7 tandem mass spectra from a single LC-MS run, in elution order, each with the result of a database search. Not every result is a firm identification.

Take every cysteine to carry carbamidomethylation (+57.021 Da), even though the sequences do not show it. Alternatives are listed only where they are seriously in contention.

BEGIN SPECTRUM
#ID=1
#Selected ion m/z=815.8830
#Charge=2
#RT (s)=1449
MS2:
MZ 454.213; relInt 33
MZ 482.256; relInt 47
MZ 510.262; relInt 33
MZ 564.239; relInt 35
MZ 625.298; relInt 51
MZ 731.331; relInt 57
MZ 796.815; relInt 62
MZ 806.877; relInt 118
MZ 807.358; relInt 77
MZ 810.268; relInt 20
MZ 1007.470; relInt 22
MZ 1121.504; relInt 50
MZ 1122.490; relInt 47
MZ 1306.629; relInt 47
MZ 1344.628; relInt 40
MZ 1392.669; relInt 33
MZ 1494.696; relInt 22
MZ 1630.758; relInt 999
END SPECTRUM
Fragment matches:
ion	m/z
y7	731.33
y10	1121.50
y13	1392.67
b5	510.26
b6	625.30
precursor-H2O^2+	806.88
precursor-NH3^2+	807.36
precursor	1630.76
Call: HTSAIDQFQAN(+0.98)GANR - 45%; or HTSAIDQFQANGAN(+0.98)R - 10%; or HTSAIDQFQ(+0.98)ANGANR - 10%; or HTSAIDQ(+0.98)FQANGANR - 10%; or another sequence or form - 25%

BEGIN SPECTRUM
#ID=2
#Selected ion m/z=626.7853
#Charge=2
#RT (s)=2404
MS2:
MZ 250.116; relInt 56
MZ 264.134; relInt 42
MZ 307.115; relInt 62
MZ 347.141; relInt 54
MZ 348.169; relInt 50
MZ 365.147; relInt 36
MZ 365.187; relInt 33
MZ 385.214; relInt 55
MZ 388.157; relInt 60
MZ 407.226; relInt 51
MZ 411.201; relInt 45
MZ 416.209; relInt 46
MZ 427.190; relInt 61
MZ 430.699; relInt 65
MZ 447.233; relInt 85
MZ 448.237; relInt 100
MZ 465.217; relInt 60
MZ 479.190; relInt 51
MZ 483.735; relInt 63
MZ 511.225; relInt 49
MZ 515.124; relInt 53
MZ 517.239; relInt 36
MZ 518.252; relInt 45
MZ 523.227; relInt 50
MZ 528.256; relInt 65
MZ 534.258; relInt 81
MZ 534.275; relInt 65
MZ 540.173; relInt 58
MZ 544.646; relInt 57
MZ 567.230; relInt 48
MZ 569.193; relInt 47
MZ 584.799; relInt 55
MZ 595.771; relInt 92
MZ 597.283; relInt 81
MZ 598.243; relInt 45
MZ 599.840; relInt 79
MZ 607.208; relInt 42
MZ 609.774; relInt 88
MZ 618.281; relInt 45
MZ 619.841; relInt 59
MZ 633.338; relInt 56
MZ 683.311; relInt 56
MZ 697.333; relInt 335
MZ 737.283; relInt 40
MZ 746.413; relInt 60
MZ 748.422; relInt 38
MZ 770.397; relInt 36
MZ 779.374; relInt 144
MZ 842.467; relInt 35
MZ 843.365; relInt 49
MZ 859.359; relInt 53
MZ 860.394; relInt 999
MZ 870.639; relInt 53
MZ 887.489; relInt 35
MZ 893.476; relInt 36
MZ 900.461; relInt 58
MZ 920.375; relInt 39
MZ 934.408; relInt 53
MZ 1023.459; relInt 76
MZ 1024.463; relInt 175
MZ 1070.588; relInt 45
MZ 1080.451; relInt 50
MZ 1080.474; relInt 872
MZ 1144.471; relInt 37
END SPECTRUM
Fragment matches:
ion	m/z
y3	447.23
y4	534.28
y5	697.33
y6	860.39
y6^2+	430.70
y7	1023.46
y8	1080.47
b8	920.38
y4-NH3	517.24
y6-NH3	843.37
precursor-NH3^2+	618.28
YSN internal	365.15
Call: TAGYYYSNWK - 99%
Formula: C60H77N13O17
Monoisotopic mass: 1251.5560 Da
Cleavages seen: 7 of 9
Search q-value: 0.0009
Termini: one end was not made by the enzyme

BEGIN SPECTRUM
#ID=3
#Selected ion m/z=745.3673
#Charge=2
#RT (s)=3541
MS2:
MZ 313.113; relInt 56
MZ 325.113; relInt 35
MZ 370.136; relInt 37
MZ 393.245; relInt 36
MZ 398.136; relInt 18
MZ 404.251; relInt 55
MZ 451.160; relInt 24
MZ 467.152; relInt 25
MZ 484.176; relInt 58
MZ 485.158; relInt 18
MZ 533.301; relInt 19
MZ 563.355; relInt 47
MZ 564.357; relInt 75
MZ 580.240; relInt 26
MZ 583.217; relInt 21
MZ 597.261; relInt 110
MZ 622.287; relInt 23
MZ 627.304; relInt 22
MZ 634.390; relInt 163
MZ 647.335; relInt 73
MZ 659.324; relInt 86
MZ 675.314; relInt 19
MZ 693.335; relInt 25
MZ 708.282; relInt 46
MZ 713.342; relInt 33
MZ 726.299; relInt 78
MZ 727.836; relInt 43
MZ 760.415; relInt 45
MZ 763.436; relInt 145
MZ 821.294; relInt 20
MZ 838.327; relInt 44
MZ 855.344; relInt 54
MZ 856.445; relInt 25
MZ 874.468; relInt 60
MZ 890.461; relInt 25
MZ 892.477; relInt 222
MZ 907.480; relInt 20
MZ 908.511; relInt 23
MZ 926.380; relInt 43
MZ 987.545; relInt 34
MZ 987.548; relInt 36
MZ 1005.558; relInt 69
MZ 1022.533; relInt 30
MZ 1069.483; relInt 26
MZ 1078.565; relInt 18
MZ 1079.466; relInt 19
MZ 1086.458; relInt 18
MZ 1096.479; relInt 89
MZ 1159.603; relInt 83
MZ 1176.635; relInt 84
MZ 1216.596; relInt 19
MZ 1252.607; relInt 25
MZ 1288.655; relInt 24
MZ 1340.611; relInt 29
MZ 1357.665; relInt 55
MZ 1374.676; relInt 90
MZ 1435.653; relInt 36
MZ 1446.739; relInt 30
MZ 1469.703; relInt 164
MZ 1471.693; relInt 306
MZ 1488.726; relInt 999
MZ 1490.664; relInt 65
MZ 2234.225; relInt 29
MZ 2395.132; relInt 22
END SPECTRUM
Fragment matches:
ion	m/z
y3	393.25
y5	563.36
y6	634.39
y7	763.44
y8	892.48
y9	1005.56
y11	1159.60
y12	1288.66
b5	485.16
y8-H2O	874.47
y9-H2O	987.55
y13-H2O	1357.67
b3-H2O	313.11
b4-H2O	370.14
b5-H2O	467.15
b6-H2O	580.24
b8-H2O	838.33
b11-H2O	1079.47
Call: NSEGN(-17.03)LEEAGLFVK - 75%; or another sequence or form - 25%

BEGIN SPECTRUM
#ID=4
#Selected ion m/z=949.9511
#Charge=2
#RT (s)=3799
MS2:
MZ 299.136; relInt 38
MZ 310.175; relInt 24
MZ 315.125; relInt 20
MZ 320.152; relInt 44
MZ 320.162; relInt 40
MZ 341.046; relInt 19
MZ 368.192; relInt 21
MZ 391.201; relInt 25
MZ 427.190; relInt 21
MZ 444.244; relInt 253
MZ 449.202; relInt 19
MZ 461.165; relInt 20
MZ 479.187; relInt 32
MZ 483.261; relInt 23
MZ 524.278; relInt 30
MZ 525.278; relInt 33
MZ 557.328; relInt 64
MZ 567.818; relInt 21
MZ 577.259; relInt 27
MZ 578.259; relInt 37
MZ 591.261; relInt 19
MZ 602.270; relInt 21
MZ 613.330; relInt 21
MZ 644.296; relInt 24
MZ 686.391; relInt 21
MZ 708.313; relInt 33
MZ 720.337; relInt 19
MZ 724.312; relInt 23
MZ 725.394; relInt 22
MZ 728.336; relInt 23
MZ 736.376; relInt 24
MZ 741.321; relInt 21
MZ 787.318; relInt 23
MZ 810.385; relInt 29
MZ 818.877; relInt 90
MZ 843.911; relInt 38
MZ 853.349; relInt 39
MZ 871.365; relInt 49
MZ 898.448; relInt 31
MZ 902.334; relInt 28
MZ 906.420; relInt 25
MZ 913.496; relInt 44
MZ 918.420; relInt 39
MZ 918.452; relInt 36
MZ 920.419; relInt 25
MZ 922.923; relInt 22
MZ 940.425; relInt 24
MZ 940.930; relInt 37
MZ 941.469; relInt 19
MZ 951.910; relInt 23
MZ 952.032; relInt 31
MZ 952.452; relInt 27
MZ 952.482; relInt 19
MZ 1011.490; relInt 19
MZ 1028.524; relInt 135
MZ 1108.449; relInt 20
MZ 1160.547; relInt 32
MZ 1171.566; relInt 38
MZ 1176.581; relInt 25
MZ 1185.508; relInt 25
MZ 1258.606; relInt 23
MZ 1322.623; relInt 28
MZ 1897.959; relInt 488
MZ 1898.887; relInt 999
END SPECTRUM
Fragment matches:
ion	m/z
y4	444.24
y5	557.33
y8	913.50
y9	1028.52
y11	1322.62
y14^2+	818.88
b3	320.16
b4	449.20
b5	577.26
b7	871.37
y9-NH3	1011.49
b7-H2O	853.35
precursor-H2O^2+	940.93
precursor	1898.89
Call: YVGEQYMN(+0.98)NIELPEAK - 98%
Formula: C84H127N19O29S
Monoisotopic mass: 1897.8768 Da
Cleavages seen: 8 of 15
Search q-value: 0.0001
Protein's organism: Flavobacterium johnsoniae

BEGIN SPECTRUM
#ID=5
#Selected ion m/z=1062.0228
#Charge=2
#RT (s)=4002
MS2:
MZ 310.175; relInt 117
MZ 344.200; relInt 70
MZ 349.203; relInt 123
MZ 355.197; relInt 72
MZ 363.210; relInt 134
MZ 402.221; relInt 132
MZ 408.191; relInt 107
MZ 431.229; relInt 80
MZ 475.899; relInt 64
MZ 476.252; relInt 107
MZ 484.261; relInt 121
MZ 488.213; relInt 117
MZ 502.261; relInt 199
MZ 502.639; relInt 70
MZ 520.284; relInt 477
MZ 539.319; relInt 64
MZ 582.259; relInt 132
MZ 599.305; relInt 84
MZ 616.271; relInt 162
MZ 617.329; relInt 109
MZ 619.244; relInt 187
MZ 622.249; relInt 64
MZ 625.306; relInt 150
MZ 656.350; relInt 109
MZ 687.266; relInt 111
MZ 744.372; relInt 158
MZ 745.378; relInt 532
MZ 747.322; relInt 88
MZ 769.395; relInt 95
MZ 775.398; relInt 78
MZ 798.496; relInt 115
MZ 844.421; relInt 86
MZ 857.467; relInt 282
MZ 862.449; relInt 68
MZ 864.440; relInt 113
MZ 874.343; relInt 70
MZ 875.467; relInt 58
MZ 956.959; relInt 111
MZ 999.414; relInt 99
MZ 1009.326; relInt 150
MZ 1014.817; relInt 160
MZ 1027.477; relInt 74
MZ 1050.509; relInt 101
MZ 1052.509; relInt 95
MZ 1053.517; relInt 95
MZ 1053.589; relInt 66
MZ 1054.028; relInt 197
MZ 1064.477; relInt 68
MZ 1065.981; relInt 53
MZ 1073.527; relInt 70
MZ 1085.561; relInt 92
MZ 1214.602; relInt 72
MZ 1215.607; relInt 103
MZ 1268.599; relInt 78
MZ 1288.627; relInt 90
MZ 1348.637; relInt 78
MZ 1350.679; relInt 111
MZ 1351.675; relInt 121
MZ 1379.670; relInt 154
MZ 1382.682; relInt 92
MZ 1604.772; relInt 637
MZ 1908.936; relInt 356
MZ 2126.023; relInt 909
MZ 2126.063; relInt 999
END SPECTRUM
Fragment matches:
ion	m/z
y6	744.37
y7	857.47
y9	1073.53
y12	1348.64
y18	1908.94
b5	520.28
b6	617.33
b8	775.40
b11	1050.51
b14	1379.67
b3-H2O	344.20
b4-H2O	431.23
b5-H2O	502.26
b7-H2O	656.35
b9-H2O	844.42
a14	1351.68
precursor-NH3^2+	1053.52
precursor-NH3^2+ iso1	1054.03
Call: TLFSAPGTSTSSEIPLEEQ(+0.98)K - 75%; or another sequence or form - 25%

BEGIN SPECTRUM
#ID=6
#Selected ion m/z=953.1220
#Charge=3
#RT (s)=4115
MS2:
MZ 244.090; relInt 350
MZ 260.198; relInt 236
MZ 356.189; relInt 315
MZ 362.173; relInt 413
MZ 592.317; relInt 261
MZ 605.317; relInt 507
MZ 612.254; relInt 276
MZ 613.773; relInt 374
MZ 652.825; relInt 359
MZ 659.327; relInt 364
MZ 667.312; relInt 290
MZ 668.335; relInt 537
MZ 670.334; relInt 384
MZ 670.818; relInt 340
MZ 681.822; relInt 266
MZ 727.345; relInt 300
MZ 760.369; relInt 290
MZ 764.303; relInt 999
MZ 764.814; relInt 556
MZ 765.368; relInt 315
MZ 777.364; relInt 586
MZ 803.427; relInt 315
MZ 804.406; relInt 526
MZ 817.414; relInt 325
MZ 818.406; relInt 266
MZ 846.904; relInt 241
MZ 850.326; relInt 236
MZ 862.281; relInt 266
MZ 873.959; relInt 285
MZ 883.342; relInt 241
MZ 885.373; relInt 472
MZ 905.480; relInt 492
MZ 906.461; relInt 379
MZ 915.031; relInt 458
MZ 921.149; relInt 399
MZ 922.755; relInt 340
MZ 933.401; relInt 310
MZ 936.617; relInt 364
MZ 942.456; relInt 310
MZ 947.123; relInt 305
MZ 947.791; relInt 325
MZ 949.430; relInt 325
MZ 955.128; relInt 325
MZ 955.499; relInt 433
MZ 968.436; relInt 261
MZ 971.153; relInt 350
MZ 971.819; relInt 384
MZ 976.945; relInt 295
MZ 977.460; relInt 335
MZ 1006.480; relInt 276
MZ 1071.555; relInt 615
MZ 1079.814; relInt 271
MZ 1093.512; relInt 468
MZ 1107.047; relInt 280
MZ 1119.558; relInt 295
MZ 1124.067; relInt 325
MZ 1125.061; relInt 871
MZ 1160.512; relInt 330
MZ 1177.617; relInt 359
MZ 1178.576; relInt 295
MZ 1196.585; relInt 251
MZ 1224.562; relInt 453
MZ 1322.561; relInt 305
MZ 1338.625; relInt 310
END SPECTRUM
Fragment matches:
ion	m/z
y2	260.20
y7	803.43
y10	1119.56
y12^2+	652.83
y15^2+	817.41
y16^2+	873.96
y21^2+	1124.07
b8	883.34
b11	1224.56
y22-H2O^2+	1196.59
precursor-H2O^3+	947.12
Call: FDNAYGTNDLILN(+0.98)TQGNTTSNNEVLK - 15%; or FDNAYGTN(+0.98)DLILNTQGNTTSNNEVLK - 10%; or FDNAYGTNDLILNTQ(+0.98)GNTTSNNEVLK - 10%; or another sequence or form - 65%

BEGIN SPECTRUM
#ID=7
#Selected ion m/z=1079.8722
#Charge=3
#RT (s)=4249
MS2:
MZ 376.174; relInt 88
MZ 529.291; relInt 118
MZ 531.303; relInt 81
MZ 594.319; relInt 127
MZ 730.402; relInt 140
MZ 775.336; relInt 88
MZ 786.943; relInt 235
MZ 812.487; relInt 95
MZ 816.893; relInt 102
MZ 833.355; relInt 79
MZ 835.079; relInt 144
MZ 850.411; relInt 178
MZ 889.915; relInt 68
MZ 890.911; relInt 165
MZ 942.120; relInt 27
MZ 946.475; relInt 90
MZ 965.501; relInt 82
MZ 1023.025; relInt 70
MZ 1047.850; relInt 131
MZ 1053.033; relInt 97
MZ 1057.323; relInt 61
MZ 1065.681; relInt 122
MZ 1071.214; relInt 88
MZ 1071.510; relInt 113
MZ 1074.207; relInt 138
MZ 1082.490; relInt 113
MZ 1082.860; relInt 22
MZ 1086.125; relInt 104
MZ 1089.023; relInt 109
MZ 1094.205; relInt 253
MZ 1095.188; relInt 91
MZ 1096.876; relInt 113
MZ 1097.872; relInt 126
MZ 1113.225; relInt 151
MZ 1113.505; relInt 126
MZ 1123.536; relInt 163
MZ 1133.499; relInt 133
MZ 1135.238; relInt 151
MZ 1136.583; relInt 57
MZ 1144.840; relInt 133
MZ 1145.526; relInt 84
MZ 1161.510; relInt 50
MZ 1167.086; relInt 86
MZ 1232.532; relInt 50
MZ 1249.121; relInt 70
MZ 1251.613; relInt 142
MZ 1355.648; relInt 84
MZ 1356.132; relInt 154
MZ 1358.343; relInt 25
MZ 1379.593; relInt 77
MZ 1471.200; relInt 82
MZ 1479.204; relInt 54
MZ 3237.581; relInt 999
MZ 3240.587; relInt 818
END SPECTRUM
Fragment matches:
ion	m/z
y5	529.29
y9	946.48
y13	1379.59
y16^2+	833.36
y17^2+	889.92
y24^2+	1251.61
b7	850.41
b10	1136.58
b13^2+	730.40
b14^2+	786.94
b19^2+	1023.03
y12-H2O	1232.53
precursor-NH3^3+	1074.21
precursor	3237.58
Call: EFVFVNNGTKPLIITNAQ(+0.98)GSCGCTVPTSPK - 80%; or EFVFVNNGTKPLIITN(+0.98)AQGSCGCTVPTSPK - 5%; or another sequence or form - 15%
Protein's organism: Flavobacterium johnsoniae

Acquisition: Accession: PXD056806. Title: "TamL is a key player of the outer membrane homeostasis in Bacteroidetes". Material from Flavobacterium johnsoniae was analysed. Sample details: medium: CYE medium. Digestion of the proteins employed trypsin. Data acquired on timsTOF Pro.